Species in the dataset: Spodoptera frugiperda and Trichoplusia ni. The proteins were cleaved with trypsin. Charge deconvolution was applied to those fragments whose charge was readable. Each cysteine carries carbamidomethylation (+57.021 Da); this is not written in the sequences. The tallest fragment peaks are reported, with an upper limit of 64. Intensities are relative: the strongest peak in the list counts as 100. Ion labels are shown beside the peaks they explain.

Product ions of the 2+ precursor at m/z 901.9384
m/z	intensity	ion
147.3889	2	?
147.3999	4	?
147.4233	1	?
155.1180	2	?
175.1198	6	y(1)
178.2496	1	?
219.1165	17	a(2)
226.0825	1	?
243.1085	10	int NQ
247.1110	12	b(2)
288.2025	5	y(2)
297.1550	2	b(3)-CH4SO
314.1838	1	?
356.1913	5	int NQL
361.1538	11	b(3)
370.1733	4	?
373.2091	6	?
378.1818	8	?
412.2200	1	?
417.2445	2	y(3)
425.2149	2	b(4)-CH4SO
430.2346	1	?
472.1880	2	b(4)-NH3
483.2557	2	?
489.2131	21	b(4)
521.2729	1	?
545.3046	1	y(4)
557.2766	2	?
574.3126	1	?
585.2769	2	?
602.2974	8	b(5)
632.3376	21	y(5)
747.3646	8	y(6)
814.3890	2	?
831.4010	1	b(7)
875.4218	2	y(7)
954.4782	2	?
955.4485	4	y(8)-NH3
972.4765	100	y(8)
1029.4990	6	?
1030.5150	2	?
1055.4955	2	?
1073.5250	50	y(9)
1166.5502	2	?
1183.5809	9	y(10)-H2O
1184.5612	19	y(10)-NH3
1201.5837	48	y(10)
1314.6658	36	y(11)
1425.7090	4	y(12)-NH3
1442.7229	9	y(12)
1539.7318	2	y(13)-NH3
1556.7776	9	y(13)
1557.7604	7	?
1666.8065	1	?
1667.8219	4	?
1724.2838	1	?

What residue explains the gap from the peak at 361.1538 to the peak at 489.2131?
The interval measures 128.0593 and matches glutamine (Q), residue mass 128.0586.

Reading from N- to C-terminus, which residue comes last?
Arginine [R].

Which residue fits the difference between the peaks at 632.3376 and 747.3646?
Measured gap 115.0270 versus residue mass 115.0269: a match to aspartate (D).

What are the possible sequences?
M(+15.99)VNQLQTPQDSQELR
Confidence in the match: 0.99

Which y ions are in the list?
y1, y2, y3, y4, y5, y6, y7, y8, y9, y10, y11, y12 and y13.

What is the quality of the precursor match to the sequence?
Expected m/z 901.9387; deviation -0.3 ppm.

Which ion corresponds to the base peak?
The annotation at m/z 972.4765 is y(8), which stands for the last 8 residues (PQDSQELR), charge 1+.

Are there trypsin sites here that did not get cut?
Missed cleavages: none.